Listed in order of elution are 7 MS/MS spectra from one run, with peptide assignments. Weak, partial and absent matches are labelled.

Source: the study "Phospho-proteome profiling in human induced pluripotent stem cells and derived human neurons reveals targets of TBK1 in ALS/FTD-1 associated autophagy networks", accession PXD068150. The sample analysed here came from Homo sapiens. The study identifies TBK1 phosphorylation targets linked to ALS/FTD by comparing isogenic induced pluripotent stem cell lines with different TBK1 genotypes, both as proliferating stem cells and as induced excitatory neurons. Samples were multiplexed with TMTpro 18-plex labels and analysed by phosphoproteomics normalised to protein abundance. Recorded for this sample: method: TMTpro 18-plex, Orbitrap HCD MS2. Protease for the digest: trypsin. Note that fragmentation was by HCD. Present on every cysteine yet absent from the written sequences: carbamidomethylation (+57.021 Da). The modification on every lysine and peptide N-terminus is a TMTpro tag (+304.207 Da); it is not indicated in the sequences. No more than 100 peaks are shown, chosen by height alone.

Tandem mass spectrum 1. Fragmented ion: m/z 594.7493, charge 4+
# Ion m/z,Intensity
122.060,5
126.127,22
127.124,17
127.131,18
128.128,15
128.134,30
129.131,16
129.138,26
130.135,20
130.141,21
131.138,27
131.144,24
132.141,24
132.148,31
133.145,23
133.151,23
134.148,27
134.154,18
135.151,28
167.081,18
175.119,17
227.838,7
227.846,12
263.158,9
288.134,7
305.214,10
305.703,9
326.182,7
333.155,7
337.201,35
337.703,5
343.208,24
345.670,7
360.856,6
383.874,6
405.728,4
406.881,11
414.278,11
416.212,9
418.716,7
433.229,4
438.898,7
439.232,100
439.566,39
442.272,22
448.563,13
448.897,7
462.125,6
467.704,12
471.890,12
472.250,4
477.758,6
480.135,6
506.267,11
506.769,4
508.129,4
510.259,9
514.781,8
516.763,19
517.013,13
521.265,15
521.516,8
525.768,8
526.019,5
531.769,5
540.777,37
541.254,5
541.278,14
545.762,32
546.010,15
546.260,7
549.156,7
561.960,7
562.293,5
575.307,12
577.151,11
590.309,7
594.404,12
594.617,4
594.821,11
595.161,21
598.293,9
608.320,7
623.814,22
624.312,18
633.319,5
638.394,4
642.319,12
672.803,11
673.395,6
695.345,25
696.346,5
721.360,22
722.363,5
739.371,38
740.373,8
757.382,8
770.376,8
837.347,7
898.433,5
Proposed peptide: RPDHSGGS[+79.9663]PS[+79.9663]PPTS[+79.9663]EPAR
P(correct): 55%
Other contenders: RPDHSGGS[+79.9663]PS[+79.9663]PPT[+79.9663]SEPAR (40%)
The peaks do not settle the modification site.
From protein: Smad nuclear-interacting protein 1 (SNIP1, Q8TAD8)
Fragment ions for the leading candidate: 739.371: y7-H3PO4, 540.777: b8-H3PO4++, 337.201: b3++, 132.148: reporter ion, 128.134: reporter ion, 135.151: reporter ion, 134.148: reporter ion, 131.138: reporter ion, 129.138: reporter ion, 343.208: y3, 131.144: reporter ion, 132.141: reporter ion, 133.151: reporter ion, 133.145: reporter ion, 126.127: reporter ion, 130.141: reporter ion, 130.135: reporter ion, 127.131: reporter ion, 134.154: reporter ion, 175.119: y1, 127.124: reporter ion, 129.131: reporter ion, 128.128: reporter ion, 541.278: b8-H3PO4++ 13C, 467.704: y8++, 642.319: y6-H3PO4, 506.267: b7++, 672.803: b10-H3PO4++, 305.214: tag ion, 740.373: y7-H3PO4 13C, 837.347: y7, 326.182: y3-NH3, 418.716: y8-H3PO4++, 673.395: b3, 477.758: b6++, 337.703: b3++ 13C, 506.769: b7++ 13C, 405.728: b4++, 472.250: y4

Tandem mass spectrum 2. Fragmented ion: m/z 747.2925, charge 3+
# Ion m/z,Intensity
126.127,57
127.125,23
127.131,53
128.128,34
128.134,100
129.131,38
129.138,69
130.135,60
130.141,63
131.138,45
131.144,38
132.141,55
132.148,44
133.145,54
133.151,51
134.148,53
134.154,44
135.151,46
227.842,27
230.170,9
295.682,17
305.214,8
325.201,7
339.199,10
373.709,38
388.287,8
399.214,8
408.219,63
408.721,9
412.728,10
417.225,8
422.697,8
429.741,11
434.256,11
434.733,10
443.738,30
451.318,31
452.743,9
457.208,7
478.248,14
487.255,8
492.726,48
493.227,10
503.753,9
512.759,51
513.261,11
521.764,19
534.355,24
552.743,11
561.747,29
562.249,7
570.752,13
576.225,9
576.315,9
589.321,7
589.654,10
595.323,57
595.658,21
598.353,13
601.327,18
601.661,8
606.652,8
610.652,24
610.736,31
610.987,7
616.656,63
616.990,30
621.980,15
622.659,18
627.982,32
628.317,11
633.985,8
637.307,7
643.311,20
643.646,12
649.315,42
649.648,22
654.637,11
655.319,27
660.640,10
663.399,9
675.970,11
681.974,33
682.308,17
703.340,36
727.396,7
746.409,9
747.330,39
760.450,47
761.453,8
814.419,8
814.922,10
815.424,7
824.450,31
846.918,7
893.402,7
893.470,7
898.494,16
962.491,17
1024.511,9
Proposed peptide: ERSS[+79.9663]S[+79.9663]AS[+79.9663]S[+79.9663]PEM[+15.9949]K
P(correct): 90%
Other contenders: ERS[+79.9663]SS[+79.9663]AS[+79.9663]S[+79.9663]PEM[+15.9949]K (5%)
The peaks do not settle the modification site.
Precursor error: -0.5 ppm; Intensity explained: 53%; Backbone bonds with an ion: 8 of 11; From protein: Serine/arginine repetitive matrix protein 2 (SRRM2, Q9UQ35)
Fragment ions for the leading candidate: 128.134: reporter ion, 129.138: reporter ion, 130.141: reporter ion, 130.135: reporter ion, 126.127: reporter ion, 132.141: reporter ion, 133.145: reporter ion, 127.131: reporter ion, 134.148: reporter ion, 133.151: reporter ion, 492.726: b6-H3PO4++, 760.450: y4-CH4SO, 135.151: reporter ion, 131.138: reporter ion, 134.154: reporter ion, 132.148: reporter ion, 129.131: reporter ion, 373.709: b4-H3PO4++, 131.144: reporter ion, 128.128: reporter ion, 451.318: y1, 824.450: y4, 534.355: y2-CH4SO, 127.125: reporter ion, 295.682: b2++, 598.353: y2, 434.256: b1, 339.199: b3++, 493.227: b6-H3PO4++ 13C, 412.728: y4++, 576.225: b7-H3PO4++, 663.399: y3-CH4SO, 305.214: tag ion, 761.453: y4-CH4SO 13C, 422.697: b4++, 457.208: b5-H3PO4++, 727.396: y3, 893.470: y5-H3PO4

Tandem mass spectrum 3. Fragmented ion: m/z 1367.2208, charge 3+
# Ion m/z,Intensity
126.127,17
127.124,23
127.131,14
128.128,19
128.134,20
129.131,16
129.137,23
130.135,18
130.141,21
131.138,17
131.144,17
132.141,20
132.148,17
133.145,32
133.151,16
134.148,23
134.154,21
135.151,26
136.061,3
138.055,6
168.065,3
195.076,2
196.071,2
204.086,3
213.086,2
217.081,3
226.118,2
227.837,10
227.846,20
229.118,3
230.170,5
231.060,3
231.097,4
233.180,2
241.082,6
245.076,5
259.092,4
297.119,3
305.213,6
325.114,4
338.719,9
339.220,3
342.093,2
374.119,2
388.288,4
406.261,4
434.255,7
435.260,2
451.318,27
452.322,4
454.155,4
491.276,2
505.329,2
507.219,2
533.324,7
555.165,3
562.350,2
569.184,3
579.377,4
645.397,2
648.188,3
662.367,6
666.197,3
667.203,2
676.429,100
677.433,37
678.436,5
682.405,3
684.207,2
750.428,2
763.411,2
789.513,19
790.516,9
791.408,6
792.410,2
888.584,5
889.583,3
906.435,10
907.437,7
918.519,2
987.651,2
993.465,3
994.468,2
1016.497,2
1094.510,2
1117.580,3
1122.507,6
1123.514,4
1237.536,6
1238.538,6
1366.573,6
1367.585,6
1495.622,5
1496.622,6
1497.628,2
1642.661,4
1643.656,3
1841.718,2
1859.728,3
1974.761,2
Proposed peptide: EVEEDSEDEEM[+15.9949]SEDEEDDS[+79.9663]S[+79.9663]GEEVVIPQK isolated at M+2
P(correct): 35%
Other contenders: EVEEDSEDEEM[+15.9949]S[+79.9663]EDEEDDS[+79.9663]SGEEVVIPQK isolated at M+2 (35%); EVEEDSEDEEM[+15.9949]S[+79.9663]EDEEDDSS[+79.9663]GEEVVIPQK isolated at M+2 (30%)
The peaks do not settle the modification site.
From protein: Nucleolin (NCL, P19338)
Fragment ions for the leading candidate: 676.429: y3, 677.433: y3 13C, 133.145: reporter ion, 451.318: y1, 135.151: reporter ion, 134.148: reporter ion, 127.124: reporter ion, 129.137: reporter ion, 130.141: reporter ion, 134.154: reporter ion, 132.141: reporter ion, 128.134: reporter ion, 789.513: y4, 128.128: reporter ion, 130.135: reporter ion, 132.148: reporter ion, 131.138: reporter ion, 126.127: reporter ion, 131.144: reporter ion, 133.151: reporter ion, 129.131: reporter ion, 127.131: reporter ion, 906.435: b5, 338.719: y3++, 790.516: y4 13C, 434.255: b1, 533.324: b2, 907.437: b5 13C, 1122.507: b7, 241.082: int. EE-H2O, 1238.538: b8 13C, 1237.536: b8, 791.408: b4, 305.213: tag ion, 662.367: b3, 1496.622: b10 13C, 678.436: y3 13C2, 245.076: int. ED, 888.584: y5, 1495.622: b10, 1123.514: b7 13C, 452.322: y1 13C, 231.097: int. EE-CO, 579.377: y2, 1642.661: b11, 406.261: a1, 259.092: int. EE, 217.081: int. SE, 889.583: y5 13C, 993.465: b6, 231.060: int. DD, 1643.656: b11 13C, 339.220: y3++ 13C, 229.118: int. VE, 1497.628: b10 13C2, 374.119: int. EED, 1094.510: a7, 562.350: y2-NH3, 505.329: a2, 792.410: b4 13C, 987.651: y6, 763.411: a4, 226.118: int. PQ, 435.260: b1 13C, 994.468: b6 13C

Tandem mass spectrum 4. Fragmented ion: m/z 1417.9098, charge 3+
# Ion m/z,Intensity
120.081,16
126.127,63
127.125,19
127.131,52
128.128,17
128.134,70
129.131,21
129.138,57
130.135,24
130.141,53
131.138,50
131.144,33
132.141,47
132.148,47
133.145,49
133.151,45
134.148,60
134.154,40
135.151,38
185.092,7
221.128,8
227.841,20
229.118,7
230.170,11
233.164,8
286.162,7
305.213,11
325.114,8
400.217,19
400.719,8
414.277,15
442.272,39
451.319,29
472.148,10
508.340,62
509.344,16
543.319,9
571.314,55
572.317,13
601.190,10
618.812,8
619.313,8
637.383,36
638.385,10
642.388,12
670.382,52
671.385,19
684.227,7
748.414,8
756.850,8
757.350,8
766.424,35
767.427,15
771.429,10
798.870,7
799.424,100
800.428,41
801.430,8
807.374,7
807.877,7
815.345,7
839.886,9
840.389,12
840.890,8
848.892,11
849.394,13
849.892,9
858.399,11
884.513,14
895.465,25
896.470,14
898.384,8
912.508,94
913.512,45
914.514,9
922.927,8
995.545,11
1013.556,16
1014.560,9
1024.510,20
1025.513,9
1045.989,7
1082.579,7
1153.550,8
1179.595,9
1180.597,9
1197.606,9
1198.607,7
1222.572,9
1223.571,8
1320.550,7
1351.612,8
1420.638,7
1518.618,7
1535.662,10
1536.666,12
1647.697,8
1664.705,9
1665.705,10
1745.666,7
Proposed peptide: HEVEITS[+79.9663]DGM[+15.9949]ETTFIDSVEDS[+79.9663]ES[+79.9663]EEEEEGK
P(correct): 35%
Other contenders: HEVEITSDGM[+15.9949]ETTFIDS[+79.9663]VEDS[+79.9663]ES[+79.9663]EEEEEGK (20%); HEVEITS[+79.9663]DGM[+15.9949]ETT[+79.9663]FIDSVEDSES[+79.9663]EEEEEGK (10%); HEVEITS[+79.9663]DGM[+15.9949]ET[+79.9663]TFIDSVEDSES[+79.9663]EEEEEGK (10%); something unlisted (25%)
The peaks do not settle the modification site.
Fragment ions for the leading candidate: 799.424: b4, 912.508: b5, 128.134: reporter ion, 126.127: reporter ion, 508.340: y2, 134.148: reporter ion, 129.138: reporter ion, 571.314: b2, 130.141: reporter ion, 127.131: reporter ion, 670.382: b3, 131.138: reporter ion, 133.145: reporter ion, 132.141: reporter ion, 132.148: reporter ion, 913.512: b5 13C, 133.151: reporter ion, 800.428: b4 13C, 134.154: reporter ion, 442.272: b1, 135.151: reporter ion, 637.383: y3, 766.424: y4, 131.144: reporter ion, 451.319: y1, 895.465: y5, 130.135: reporter ion, 129.131: reporter ion, 1024.510: y6, 127.125: reporter ion, 671.385: b3 13C, 400.217: b4++, 128.128: reporter ion, 509.344: y2 13C, 120.081: imm(F), 1013.556: b6, 414.277: a1, 767.427: y4 13C, 884.513: a5, 896.470: y5 13C, 572.317: b2 13C, 642.388: a3, 305.213: tag ion, 995.545: b6-H2O, 638.385: y3 13C, 771.429: a4, 914.514: b5 13C2, 543.319: a2, 1014.560: b6 13C, 1025.513: y6 13C, 1222.572: y8-H3PO4, 1197.606: b8-H3PO4, 748.414: y4-H2O, 1223.571: y8-H3PO4 13C, 1153.550: y7, 400.719: b4++ 13C, 1351.612: y9-H3PO4, 801.430: b4 13C2, 1320.550: y8, 286.162: b2++, 1518.618: y10-H3PO4, 229.118: int. EV, 1198.607: b8-H3PO4 13C, 1082.579: b7-H3PO4

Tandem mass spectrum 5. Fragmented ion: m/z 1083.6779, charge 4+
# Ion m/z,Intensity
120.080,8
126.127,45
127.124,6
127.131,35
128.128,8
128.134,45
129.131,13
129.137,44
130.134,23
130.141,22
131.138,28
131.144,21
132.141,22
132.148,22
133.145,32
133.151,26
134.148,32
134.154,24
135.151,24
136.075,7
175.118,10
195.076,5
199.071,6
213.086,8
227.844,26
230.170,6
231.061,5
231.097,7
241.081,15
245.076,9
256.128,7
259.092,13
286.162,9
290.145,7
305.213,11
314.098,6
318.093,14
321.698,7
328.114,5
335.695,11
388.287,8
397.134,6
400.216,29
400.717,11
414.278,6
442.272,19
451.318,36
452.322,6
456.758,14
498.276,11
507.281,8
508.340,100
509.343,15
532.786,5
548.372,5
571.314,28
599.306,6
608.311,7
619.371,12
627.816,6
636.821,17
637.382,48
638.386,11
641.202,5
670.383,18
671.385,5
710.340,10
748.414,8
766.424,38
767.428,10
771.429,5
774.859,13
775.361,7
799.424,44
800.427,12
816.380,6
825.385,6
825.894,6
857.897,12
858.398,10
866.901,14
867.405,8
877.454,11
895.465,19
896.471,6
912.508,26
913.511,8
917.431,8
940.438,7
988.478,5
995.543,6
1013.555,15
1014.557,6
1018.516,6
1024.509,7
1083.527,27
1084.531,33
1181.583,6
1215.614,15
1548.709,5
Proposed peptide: HEVEITSDGM[+15.9949]ET[+79.9663]TFIDS[+79.9663]VEDS[+79.9663]ES[+79.9663]EEEEEGK
P(correct): 50%
Other contenders: HEVEITSDGM[+15.9949]ETT[+79.9663]FIDS[+79.9663]VEDS[+79.9663]ES[+79.9663]EEEEEGK (50%)
The peaks do not settle the modification site.
From protein: LINE-1 type transposase domain-containing protein 1 (L1TD1, Q5T7N2)
Fragment ions for the leading candidate: 508.340: y2, 637.382: y3, 126.127: reporter ion, 128.134: reporter ion, 799.424: b4, 129.137: reporter ion, 766.424: y4, 451.318: y1, 127.131: reporter ion, 134.148: reporter ion, 133.145: reporter ion, 400.216: b4++, 131.138: reporter ion, 571.314: b2, 912.508: b5, 133.151: reporter ion, 135.151: reporter ion, 134.154: reporter ion, 130.134: reporter ion, 132.141: reporter ion, 130.141: reporter ion, 132.148: reporter ion, 131.144: reporter ion, 895.465: y5, 442.272: b1, 670.383: b3, 636.821: b9++, 1013.555: b6, 241.081: int. EE-H2O, 509.343: y2 13C, 1215.614: b8, 456.758: b5++, 866.901: b13-H3PO4++, 129.131: reporter ion, 259.092: int. EE, 774.859: b11++, 800.427: b4 13C, 619.371: y3-H2O, 400.717: b4++ 13C, 638.386: y3 13C, 877.454: y5-H2O, 335.695: b3++, 305.213: tag ion, 498.276: b6-H2O++, 710.340: b10++, 767.428: y4 13C, 245.076: int. ED, 286.162: b2++, 120.080: imm(F), 913.511: b5 13C, 867.405: b13-H3PO4++ 13C, 748.414: y4-H2O, 507.281: b6++, 128.128: reporter ion, 775.361: b11++ 13C, 1024.509: y6, 608.311: b8++, 940.438: b14-H3PO4++, 231.097: int. EE-CO, 452.322: y1 13C, 127.124: reporter ion, 995.543: b6-H2O, 816.380: b12-H3PO4++, 1014.557: b6 13C, 896.471: y5 13C, 414.278: a1, 599.306: b8-H2O++, 627.816: b9-H2O++, 1548.709: b11, 671.385: b3 13C, 771.429: a4

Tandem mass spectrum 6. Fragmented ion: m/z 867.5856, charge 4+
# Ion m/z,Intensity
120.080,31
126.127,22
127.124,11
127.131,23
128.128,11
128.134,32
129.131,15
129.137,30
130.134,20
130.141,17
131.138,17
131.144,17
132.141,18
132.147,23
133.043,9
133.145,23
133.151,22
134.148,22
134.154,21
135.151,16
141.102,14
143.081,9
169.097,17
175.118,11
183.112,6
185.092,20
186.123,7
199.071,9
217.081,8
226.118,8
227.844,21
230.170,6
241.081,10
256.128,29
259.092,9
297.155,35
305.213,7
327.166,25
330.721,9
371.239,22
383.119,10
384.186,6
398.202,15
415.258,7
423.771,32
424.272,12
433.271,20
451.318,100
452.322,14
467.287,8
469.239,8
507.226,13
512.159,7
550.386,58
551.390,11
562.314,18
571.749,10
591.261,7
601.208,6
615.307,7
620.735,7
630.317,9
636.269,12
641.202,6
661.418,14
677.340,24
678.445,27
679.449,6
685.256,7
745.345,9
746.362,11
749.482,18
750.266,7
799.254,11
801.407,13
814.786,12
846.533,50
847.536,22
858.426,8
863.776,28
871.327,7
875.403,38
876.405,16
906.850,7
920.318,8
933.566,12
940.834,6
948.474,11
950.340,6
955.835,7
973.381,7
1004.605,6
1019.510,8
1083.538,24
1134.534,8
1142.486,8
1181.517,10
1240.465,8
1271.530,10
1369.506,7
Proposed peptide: QEDS[+79.9663]ES[+79.9663]S[+79.9663]EEES[+79.9663]DSEEAAASPAQVK
P(correct): 35%
Other contenders: QEDS[+79.9663]ES[+79.9663]S[+79.9663]EEESDS[+79.9663]EEAAASPAQVK (25%); QEDS[+79.9663]ES[+79.9663]SEEES[+79.9663]DS[+79.9663]EEAAASPAQVK (20%); QEDS[+79.9663]ESS[+79.9663]EEES[+79.9663]DS[+79.9663]EEAAASPAQVK (15%)
The peaks do not settle the modification site.
From protein: Treacle protein (TCOF1, Q13428)
Fragment ions for the leading candidate: 451.318: y1, 550.386: y2, 846.533: y5, 875.403: b5-H3PO4, 297.155: int. PAQ, 423.771: y5++, 128.134: reporter ion, 129.137: reporter ion, 256.128: int. ASP, 678.445: y3, 327.166: int. AASP, 677.340: b3, 132.147: reporter ion, 127.131: reporter ion, 133.145: reporter ion, 133.151: reporter ion, 126.127: reporter ion, 847.536: y5 13C, 134.148: reporter ion, 134.154: reporter ion, 433.271: b1, 130.134: reporter ion, 749.482: y4, 132.141: reporter ion, 562.314: b2, 131.138: reporter ion, 130.141: reporter ion, 131.144: reporter ion, 876.405: b5-H3PO4 13C, 135.151: reporter ion, 129.131: reporter ion, 452.322: y1 13C, 661.418: y3-NH3, 933.566: y6, 424.272: y5++ 13C, 551.390: y2 13C, 127.124: reporter ion, 128.128: reporter ion, 746.362: b4-H3PO4, 467.287: y6++, 415.258: y5-NH3++, 973.381: b5, 305.213: tag ion, 1004.605: y7, 679.449: y3 13C, 384.186: int. SPAQ

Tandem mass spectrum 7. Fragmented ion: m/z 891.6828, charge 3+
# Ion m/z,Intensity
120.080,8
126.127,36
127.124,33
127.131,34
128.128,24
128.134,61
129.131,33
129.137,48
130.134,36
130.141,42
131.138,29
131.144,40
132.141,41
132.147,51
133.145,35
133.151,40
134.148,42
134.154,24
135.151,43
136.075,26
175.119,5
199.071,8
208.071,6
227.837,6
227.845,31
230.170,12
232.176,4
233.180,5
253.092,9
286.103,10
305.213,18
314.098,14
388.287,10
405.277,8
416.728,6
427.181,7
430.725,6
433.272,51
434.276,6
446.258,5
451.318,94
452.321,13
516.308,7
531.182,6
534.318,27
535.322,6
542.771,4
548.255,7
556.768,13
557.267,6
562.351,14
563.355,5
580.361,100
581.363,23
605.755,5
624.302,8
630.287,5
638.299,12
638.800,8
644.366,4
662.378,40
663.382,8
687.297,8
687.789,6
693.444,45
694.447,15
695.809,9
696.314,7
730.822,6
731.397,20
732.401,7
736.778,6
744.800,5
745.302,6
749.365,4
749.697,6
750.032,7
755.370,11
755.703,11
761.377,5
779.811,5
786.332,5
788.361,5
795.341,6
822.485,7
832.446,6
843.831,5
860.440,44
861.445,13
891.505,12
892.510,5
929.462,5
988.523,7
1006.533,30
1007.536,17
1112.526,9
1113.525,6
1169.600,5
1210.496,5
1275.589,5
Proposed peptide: QTQS[+79.9663]ES[+79.9663]S[+79.9663]NYDS[+79.9663]ELEK
P(correct): 90%
Precursor error: +1.3 ppm; Intensity explained: 77%; Backbone bonds with an ion: 7 of 14; From protein: Transcriptional regulator ATRX (ATRX, P46100)
Fragment ions: 580.361: y2, 451.318: y1, 128.134: reporter ion, 433.272: b1, 132.147: reporter ion, 129.137: reporter ion, 693.444: y3, 860.440: b5-H3PO4, 135.151: reporter ion, 130.141: reporter ion, 134.148: reporter ion, 132.141: reporter ion, 131.144: reporter ion, 662.378: b3, 133.151: reporter ion, 126.127: reporter ion, 130.134: reporter ion, 133.145: reporter ion, 127.131: reporter ion, 129.131: reporter ion, 127.124: reporter ion, 1006.533: y6-H3PO4, 131.138: reporter ion, 534.318: b2, 136.075: imm(Y), 134.154: reporter ion, 128.128: reporter ion, 581.363: y2 13C, 731.397: b4-H3PO4, 305.213: tag ion, 1007.536: y6-H3PO4 13C, 694.447: y3 13C, 562.351: y2-H2O, 861.445: b5-H3PO4 13C, 452.321: y1 13C, 663.382: b3 13C, 405.277: a1, 822.485: y4, 516.308: b2-H2O, 732.401: b4-H3PO4 13C, 434.276: b1 13C, 535.322: b2 13C, 1169.600: y7-H3PO4, 563.355: y2-H2O 13C, 446.258: y5-H3PO4++, 644.366: b3-H2O